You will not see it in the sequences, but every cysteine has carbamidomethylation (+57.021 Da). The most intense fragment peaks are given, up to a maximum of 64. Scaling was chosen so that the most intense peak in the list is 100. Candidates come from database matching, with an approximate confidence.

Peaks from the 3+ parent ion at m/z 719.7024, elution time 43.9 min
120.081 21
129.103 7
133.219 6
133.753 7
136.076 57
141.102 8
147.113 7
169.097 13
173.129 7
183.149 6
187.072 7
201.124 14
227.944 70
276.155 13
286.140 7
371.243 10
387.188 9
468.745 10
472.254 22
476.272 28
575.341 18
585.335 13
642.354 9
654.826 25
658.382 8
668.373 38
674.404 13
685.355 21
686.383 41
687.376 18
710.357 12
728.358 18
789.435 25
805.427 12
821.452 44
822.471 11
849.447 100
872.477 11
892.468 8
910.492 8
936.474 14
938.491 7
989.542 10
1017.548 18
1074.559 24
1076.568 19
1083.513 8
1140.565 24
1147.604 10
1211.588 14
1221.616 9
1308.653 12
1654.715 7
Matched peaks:
ion	m/z
y1 +K	147.113
y2 +E	276.155
y4 +SI	476.272
y5 +V	575.341
y6 +V	674.404
y7 +D	789.435
y8 +M(ox)	936.474
y8++	468.745
y10 +GF	1140.565
y11 +A	1211.588
y12 +P	1308.653
y12++	654.826
b4	472.254
b5 +I	585.335
b6 +T	686.383
b7 +Y	849.447
b9 +PA	1017.548
b10 +G	1074.559
b11 +F	1221.616
y1-H2O	129.103
y8-CH4SO	872.477
y10-CH4SO	1076.568
y11-CH4SO	1147.604
b2-NH3++	120.081
b6-H2O	668.373
a7	821.452
a9	989.542
int(PA-CO)	141.102
int(PA)	169.097
int(SI-CO)	173.129
int(SI)	201.124
imm(Y)	136.076
Top hit: VRTDITYPAGFM(ox)DVVSIEK
Estimated confidence: secure, 99%
Also possible: none close
Molecular formula: C96H153N23O31S
Calculated monoisotopic mass: 2156.0824 Da
Error: +1.4 ppm
Intensity explained: 72%
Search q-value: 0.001
Taxon: Heterocephalus glaber
Neutral mass: 2156.085 Da

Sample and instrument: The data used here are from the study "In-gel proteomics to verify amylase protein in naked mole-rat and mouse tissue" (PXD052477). The study covers Mus musculus and Heterocephalus glaber. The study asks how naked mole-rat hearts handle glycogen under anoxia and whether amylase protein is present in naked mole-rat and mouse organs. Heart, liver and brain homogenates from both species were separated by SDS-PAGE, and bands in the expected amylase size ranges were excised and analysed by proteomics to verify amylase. Recorded for this sample: extract: in-gel tryptic digest. The proteins had been digested by trypsin. MS/MS on Orbitrap Exploris 480, fragmentation by HCD.